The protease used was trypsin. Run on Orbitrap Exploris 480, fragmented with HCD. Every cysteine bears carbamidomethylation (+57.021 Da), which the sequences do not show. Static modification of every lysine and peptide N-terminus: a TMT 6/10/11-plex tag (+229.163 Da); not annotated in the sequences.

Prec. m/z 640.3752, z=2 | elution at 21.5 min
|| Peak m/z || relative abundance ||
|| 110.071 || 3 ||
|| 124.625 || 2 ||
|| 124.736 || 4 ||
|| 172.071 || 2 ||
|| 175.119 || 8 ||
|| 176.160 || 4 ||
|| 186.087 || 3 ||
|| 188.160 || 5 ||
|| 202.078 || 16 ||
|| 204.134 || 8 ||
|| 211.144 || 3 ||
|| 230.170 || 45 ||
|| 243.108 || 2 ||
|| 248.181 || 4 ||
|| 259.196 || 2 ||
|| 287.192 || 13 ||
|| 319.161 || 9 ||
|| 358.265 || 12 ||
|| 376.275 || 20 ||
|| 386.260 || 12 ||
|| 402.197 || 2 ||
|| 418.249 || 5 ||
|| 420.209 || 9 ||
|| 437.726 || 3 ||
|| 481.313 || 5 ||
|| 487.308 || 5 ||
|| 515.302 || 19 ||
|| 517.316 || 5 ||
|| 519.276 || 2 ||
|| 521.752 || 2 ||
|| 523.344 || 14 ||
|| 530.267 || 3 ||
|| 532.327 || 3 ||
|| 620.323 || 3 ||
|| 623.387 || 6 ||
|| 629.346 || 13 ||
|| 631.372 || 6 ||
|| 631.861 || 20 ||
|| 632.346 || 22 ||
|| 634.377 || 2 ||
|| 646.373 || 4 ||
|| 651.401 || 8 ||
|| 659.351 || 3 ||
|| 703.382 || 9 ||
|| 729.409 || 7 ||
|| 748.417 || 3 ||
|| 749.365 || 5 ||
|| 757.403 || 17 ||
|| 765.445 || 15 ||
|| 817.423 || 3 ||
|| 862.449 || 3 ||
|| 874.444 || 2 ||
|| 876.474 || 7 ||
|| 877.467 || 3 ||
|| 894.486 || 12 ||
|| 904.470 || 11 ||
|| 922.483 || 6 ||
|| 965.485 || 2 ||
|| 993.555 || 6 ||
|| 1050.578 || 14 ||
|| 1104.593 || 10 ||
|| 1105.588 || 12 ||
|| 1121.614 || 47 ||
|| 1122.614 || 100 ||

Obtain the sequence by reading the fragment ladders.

A precursor at m/z 640.3752 with charge 2+ means a neutral mass of 1278.736 Da.

y ions read from the C-terminal end; the starting point is water plus a proton (19.018):
y1 376.275: +357.257 = K(+229.16)
y2 523.344: +147.069 = F
y3 651.401: +128.057 = Q
y4 765.445: +114.044 = N
y5 894.486: +129.041 = E
y6 993.555: +99.069 = V
From the last y ion to the intact peptide (MH+): 286.19 = G with the terminal +229.16

b series read N-terminus first; origin at a proton (1.007):
b1 287.192: +286.185 = G with the terminal +229.16
b2 386.260: +99.068 = V
b3 515.302: +129.042 = E
b4 629.346: +114.044 = N
b5 757.403: +128.057 = Q
b6 904.470: +147.067 = F
Mass difference, last b ion to MH+ minus H2O: 357.26 = K(+229.16)

The matching sequence is GVENQFK, which has a calculated mass of 1278.734 Da.

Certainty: very strong
Identified fragments:
230.170	tag ion
376.275	y1
631.861	prec-NH3++
515.302	b3
757.403	b5
765.445	y4
523.344	y2
287.192	b1
629.346	b4
894.486	y5
358.265	a2
386.260	b2
904.470	b6
651.401	y3
729.409	a5
876.474	y5-H2O
631.372	prec-H2O++
993.555	y6
487.308	a3
748.417	y4-NH3
877.467	y5-NH3
259.196	a1
634.377	y3-NH3